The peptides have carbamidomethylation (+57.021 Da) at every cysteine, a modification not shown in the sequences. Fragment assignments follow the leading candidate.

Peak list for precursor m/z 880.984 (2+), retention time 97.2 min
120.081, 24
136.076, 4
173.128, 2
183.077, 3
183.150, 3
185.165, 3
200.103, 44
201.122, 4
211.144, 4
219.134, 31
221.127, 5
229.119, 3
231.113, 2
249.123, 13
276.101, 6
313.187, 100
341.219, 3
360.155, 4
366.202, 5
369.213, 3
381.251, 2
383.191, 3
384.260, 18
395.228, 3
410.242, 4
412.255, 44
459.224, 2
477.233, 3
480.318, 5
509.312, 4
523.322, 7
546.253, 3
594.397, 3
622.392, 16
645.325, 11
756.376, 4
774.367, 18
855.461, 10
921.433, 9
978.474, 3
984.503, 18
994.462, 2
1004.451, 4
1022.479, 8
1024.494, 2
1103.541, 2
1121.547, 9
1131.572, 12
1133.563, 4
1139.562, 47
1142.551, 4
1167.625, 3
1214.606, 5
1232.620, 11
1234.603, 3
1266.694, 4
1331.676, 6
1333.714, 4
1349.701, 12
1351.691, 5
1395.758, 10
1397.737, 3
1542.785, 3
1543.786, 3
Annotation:
| m/z | ion |
|---|---|
| 120.081 | F immonium |
| 136.076 | Y immonium |
| 183.077 | b(2)-NH3 |
| 183.150 | int(PL-CO) |
| 200.103 | b(2) |
| 201.122 | y(2)-H2O |
| 211.144 | int(PL) |
| 219.134 | y(2) |
| 221.127 | int(FT-CO) |
| 229.119 | int(VE) |
| 231.113 | int(FT-H2O) |
| 249.123 | int(FT) |
| 313.187 | b(3) |
| 341.219 | int(QLV) |
| 366.202 | y(3) |
| 383.191 | int(PPST) |
| 384.260 | a(4) |
| 395.228 | b(4)-NH3 |
| 412.255 | b(4) |
| 477.233 | y(4)-H2O |
| 509.312 | b(5) |
| 546.253 | int(PPSTY) |
| 594.397 | a(6) |
| 622.392 | b(6) |
| 645.325 | int(PPSTYV) |
| 1024.494 | y(9)-H2O |
| 1121.547 | y(10)-H2O |
| 1139.562 | y(10) |
| 1331.676 | y(12)-H2O |
| 1349.701 | y(12) |
| 1395.758 | b(13) |
Rank 1: AQLVPLPPSTYVEFTV, probability 0.90
Explained intensity: 71%
Protein: Alpha-2-HS-glycoprotein (AHSG, P02765)
Cleavage: one end was not made by the enzyme

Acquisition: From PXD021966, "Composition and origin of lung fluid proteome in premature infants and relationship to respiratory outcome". Sample species: Homo sapiens. Global proteomics of tracheal aspirate and plasma from intubated extremely premature infants with lung injury, to find the composition and origin of lung fluid proteins and candidate biomarkers of later respiratory outcome. This deposit contains tracheal aspirate and plasma runs from different infants. The sample: material: tracheal aspirate; clinical group: intubated premature infant with lung injury. Proteolysis: trypsin. The mass spectrometer used was Q Exactive, with HCD as the fragmentation method.